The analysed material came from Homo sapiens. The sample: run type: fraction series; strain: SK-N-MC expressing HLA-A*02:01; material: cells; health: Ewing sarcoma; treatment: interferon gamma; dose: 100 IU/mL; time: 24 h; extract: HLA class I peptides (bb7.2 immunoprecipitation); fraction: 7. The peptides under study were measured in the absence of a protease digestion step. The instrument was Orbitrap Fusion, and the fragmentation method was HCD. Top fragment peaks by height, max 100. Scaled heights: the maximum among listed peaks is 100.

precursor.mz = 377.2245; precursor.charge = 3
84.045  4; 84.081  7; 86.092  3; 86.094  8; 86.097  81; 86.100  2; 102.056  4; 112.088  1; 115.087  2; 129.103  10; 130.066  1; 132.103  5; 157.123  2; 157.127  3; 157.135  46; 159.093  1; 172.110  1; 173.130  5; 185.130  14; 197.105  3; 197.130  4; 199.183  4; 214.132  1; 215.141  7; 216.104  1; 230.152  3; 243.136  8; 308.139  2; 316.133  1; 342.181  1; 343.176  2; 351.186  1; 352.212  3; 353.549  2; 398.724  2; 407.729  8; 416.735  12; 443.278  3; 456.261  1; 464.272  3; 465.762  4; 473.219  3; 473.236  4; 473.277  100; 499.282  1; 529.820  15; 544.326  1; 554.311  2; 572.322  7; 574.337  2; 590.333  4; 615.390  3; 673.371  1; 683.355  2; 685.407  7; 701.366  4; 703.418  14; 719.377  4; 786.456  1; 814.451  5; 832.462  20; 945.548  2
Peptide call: ALLEGRTKEL [firm]
Modifications: none; Molecular formula: C49H88N14O16; Theoretical neutral mass: 1128.6503 Da; Precursor mass error: +1.2 ppm; Explained intensity: 77%; Cleavages seen: 5 of 9; Protein match: Alpha-2-macroglobulin receptor-associated protein (LRPAP1, P30533); Protein positions: 325-334; Protein's organism: Homo sapiens; Observed mass: 1128.652 Da; Residues the ladder does not order: G5-E9
Identified fragments:
84.05 E-H2O immonium
84.08 K-NH3 immonium
86.10 L/I immonium
102.06 E immonium
112.09 R-NH3 immonium
132.10 y1
157.14 a2
185.13 b2
214.13 internal GR
230.15 internal TK
243.14 y2-H2O
343.18 internal EGR
352.21 y6++
353.55 y9+++
407.73 y7-H2O++
416.74 y7++
443.28 internal GRTK
456.26 internal LEGR
464.27 y8-H2O++
473.28 y8++
529.82 y9++
685.41 y6-H2O
703.42 y6
814.45 y7-H2O
832.46 y7
945.55 y8